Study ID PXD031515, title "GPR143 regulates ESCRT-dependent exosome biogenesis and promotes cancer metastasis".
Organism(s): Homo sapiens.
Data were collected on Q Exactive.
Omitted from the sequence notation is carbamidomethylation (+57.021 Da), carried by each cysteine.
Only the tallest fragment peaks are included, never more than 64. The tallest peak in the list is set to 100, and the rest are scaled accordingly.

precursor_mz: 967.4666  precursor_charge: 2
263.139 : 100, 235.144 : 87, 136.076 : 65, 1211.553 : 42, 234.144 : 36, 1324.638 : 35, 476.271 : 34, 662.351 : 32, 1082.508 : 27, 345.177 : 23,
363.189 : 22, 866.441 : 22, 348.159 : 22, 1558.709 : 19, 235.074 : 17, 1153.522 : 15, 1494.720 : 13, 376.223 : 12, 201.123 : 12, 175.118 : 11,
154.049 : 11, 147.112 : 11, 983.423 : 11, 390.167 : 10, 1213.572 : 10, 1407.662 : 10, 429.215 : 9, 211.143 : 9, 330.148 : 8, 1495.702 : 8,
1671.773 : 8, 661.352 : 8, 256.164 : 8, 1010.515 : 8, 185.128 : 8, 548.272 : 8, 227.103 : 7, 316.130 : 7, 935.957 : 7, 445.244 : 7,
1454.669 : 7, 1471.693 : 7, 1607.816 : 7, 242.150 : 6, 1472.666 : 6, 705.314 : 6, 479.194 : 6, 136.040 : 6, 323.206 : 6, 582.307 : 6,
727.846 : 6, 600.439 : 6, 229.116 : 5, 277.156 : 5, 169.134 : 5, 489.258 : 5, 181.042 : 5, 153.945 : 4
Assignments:
147.11,y1 +K
234.14,y2 +S
363.19,y3 +E
476.27,y4 +L
662.35,y5 +W
866.44,y7 +GF
1082.51,y9 +DT
1211.55,y10 +E
1324.64,y11 +L
1471.69,y12 +M[+15.9949]
1558.71,y13 +S
1671.77,y14 +L
263.14,b2 +VY
376.22,b3 +L
345.18,y3-H2O
1407.66,y12-CH4SO
1494.72,y13-CH4SO
445.24,b4-H2O
235.14,a2
201.12,internal-LS
235.07,internal-SM[+15.9949]
277.16,internal-YL
330.15,internal-LSM[+15.9949]-H2O
348.16,internal-LSM[+15.9949]
390.17,internal-M[+15.9949]LE
429.22,internal-WLE
136.08,immonium Y
1495.70,y13-CH4SO iso1
Rank 1: VYLSM[+15.9949]LEDTGFWLESK
Conf.: confident, 99%
Matched intensity: 76% | Backbone bonds with an ion: 12 of 15 | Residues the ladder does not order: V1-Y2, D8-T9, G10-F11